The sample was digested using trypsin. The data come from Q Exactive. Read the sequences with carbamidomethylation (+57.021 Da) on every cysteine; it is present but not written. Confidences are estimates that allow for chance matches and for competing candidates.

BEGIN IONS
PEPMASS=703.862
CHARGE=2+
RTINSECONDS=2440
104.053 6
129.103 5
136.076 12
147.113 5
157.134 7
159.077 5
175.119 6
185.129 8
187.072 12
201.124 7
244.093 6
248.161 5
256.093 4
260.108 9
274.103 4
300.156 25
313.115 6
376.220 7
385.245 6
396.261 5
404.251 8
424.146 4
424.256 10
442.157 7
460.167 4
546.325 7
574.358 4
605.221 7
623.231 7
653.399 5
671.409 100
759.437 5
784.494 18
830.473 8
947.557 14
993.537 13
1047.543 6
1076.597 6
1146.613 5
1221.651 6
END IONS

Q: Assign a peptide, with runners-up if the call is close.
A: ADGSEYIPGLGVTK (firm)

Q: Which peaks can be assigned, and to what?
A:
147.11 y1
248.16 y2
404.25 y4
574.36 y6
671.41 y7
784.49 y8
947.56 y9
1076.60 y10
187.07 b2
244.09 b3
460.17 b5
623.23 b6
129.10 y1-H2O
653.40 y7-H2O
1146.61 y11-NH3
313.12 b4-H2O
442.16 b5-H2O
605.22 b6-H2O
159.08 a2
201.12 int VT
256.09 int GSE-H2O
274.10 int GSE
424.26 int PGLGV
136.08 imm Y

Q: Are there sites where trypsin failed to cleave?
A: No missed sites.

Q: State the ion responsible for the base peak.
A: The ion y7 accounts for m/z 671.409: the last 7 residues (PGLGVTK), charge 1+.

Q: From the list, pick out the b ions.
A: b2, b3, b5 and b6.

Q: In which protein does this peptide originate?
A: DUF1460 domain-containing protein (GPY51_16260, A0A6L9JU49), residues 164 to 177.